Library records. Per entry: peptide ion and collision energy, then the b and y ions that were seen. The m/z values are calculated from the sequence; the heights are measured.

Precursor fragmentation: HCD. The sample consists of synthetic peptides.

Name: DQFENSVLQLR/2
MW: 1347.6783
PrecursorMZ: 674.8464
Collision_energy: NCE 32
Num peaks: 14
175.1190 18 y1+
244.0928 100 b2+
288.2030 17 y2+
391.1612 19 b3+
416.2616 25 y3+
520.2038 4 b4+
529.3456 42 y4+
628.4141 22 y5+
634.2467 1 b5+
715.4461 32 y6+
721.2787 2 b6+
829.4890 66 y7+
958.5316 52 y8+
1105.6000 60 y9+

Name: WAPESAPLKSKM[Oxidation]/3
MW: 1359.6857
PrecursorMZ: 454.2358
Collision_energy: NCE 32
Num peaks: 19
166.0532 32 y1+
255.1412 2 y4++
258.1237 40 b2+
294.1482 13 y2+
360.2097 44 y6++
381.1802 37 y3+
395.7282 8 y7++
439.2442 15 y8++
503.7655 17 y9++
509.2752 41 y4+
534.2797 6 b10++
552.2919 90 y10++
587.8105 13 y11++
622.3593 15 y5+
642.2882 1 b6+
719.4120 100 y6+
790.4492 15 y7+
877.4811 44 y8+
1006.5237 18 y9+

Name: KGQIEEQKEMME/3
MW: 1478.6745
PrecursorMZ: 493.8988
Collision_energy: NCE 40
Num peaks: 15
148.0604 100 y1+
186.1237 7 b2+
279.1009 11 y2+
314.1823 19 b3+
343.1794 1 b6++
427.2664 24 b4+
471.2562 2 b8++
535.7775 18 b9++
556.3090 12 b5+
601.2977 5 b10++
667.2789 4 y5+
685.3515 10 b6+
813.4101 14 b7+
941.5051 3 b8+
1070.5476 1 b9+

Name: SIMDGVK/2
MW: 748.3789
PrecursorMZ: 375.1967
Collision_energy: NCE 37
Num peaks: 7
147.1128 100 y1+
201.1234 19 b2+
246.1812 19 y2+
303.2027 81 y3+
418.2296 36 y4+
549.2701 58 y5+
662.3542 1 y6+

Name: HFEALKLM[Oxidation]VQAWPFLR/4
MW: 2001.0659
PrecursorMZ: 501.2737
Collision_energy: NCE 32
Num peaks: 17
175.1190 8 y1+
266.6657 21 y4++
285.1346 10 b2+
288.2030 5 y2+
414.1772 3 b3+
420.2423 1 b7++
435.2714 15 y3+
485.2143 5 b4+
493.7600 8 b8++
532.3242 100 y4+
543.2943 5 b9++
598.2984 11 b5+
607.3235 4 b10++
642.8421 12 b11++
718.4035 4 y5+
726.3933 1 b6+
789.4406 3 y6+

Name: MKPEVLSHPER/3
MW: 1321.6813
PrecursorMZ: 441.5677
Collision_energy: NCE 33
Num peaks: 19
175.1190 31 y1+
201.1108 4 y3++
260.1427 18 b2+
269.6403 8 y4++
304.1616 4 y2+
313.1562 8 y5++
369.6983 13 y6++
401.2143 88 y3+
419.2325 25 y7++
483.7538 16 y8++
532.2802 100 y9++
538.2732 36 y4+
585.3065 1 b5+
596.3276 5 y10++
625.3052 85 y5+
738.3893 75 y6+
837.4577 67 y7+
966.5003 35 y8+
1063.5531 2 y9+

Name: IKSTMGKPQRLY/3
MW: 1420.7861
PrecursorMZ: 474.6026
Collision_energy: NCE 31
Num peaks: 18
182.0812 16 y1+
242.1863 10 b2+
329.2183 2 b3+
338.6925 18 y5++
402.7400 4 y6++
451.2664 3 y3+
486.2708 3 b9++
496.7709 14 y8++
547.2948 13 y9++
579.3250 5 y4+
590.8108 100 y10++
654.8583 36 y11++
676.3777 76 y5+
804.4727 3 y6+
861.4941 13 y7+
992.5346 5 y8+
1093.5823 1 y9+
1180.6143 1 y10+

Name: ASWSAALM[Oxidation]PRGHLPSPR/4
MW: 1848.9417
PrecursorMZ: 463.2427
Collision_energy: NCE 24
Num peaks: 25
159.0764 22 b2+
175.1190 1 y1+
228.6319 13 y4++
272.1717 1 y2+
285.1739 4 y5++
345.1557 2 b3+
388.5416 2 y10+++
426.2363 11 y11+++
432.1878 3 b4+
449.9153 33 y12+++
456.2565 37 y4+
473.5944 44 y13+++
502.6050 100 y14+++
508.7910 21 y9++
559.2839 31 b16+++
564.6315 26 y15+++
569.3406 2 y5+
572.7820 8 b11++
582.3088 16 y10++
593.6422 3 y16+++
638.8508 20 y11++
641.3115 3 b12++
674.3693 36 y12++
709.8879 30 y13++
753.4039 30 y14++

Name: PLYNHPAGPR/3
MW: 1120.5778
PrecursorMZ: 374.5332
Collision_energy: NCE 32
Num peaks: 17
175.1190 12 y1+
211.1441 13 b2+
249.1452 14 y5++
272.1717 3 y2+
317.6746 9 y6++
329.1932 21 y3+
374.2074 17 b3+
374.6961 3 y7++
400.2303 40 y4+
456.2278 4 y8++
488.2504 4 b4+
497.2831 100 y5+
512.7698 2 y9++
625.3093 2 b5+
634.3420 12 y6+
748.3849 11 y7+
911.4482 2 y8+

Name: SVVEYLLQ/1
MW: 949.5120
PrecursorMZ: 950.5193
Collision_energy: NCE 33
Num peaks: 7
147.0764 36 y1+
187.1077 46 b2+
260.1605 38 y2+
286.1761 50 b3+
415.2187 100 b4+
578.2820 58 b5+
691.3661 23 b6+

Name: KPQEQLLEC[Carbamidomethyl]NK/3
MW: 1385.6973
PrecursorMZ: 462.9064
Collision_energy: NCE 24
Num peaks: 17
147.1128 2 y1+
226.1550 9 b2+
261.1557 6 y2+
275.6181 2 y4++
306.1610 16 b5++
332.1602 16 y5++
354.2136 4 b3+
362.7030 13 b6++
388.7022 2 y6++
421.1864 23 y3+
483.2562 9 b4+
550.2290 100 y4+
611.3148 72 b5+
663.3130 78 y5+
724.3988 72 b6+
776.3971 9 y6+
837.4828 6 b7+

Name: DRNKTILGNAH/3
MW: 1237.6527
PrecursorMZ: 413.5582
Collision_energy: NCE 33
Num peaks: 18
156.0768 100 y1+
227.1139 21 y2+
256.1348 4 y5++
257.6403 2 b4++
272.1353 5 b2+
308.1641 25 b5++
312.6768 1 y6++
341.1568 7 y3+
364.7061 9 b6++
386.1783 6 b3+
398.1783 52 y4+
484.2696 1 y9++
511.2623 44 y5+
514.2732 30 b4+
615.3209 8 b5+
624.3464 8 y6+
725.3940 1 y7+
728.4050 4 b6+

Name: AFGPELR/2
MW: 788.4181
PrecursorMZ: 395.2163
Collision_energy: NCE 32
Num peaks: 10
175.1190 12 y1+
219.1128 10 b2+
257.6528 19 y4++
276.1343 1 b3+
286.1635 2 y5++
288.2030 26 y2+
417.2456 10 y3+
514.2984 18 y4+
571.3198 100 y5+
718.3882 5 y6+

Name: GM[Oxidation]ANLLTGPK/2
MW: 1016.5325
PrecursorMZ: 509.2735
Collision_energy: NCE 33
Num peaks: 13
147.1128 6 y1+
205.0641 40 b2+
244.1656 19 y2+
276.1013 7 b3+
301.1870 40 y3+
390.1442 2 b4+
402.2347 52 y4+
480.7628 4 y9++
503.2282 2 b5+
515.3188 37 y5+
628.4028 25 y6+
742.4457 39 y7+
813.4828 100 y8+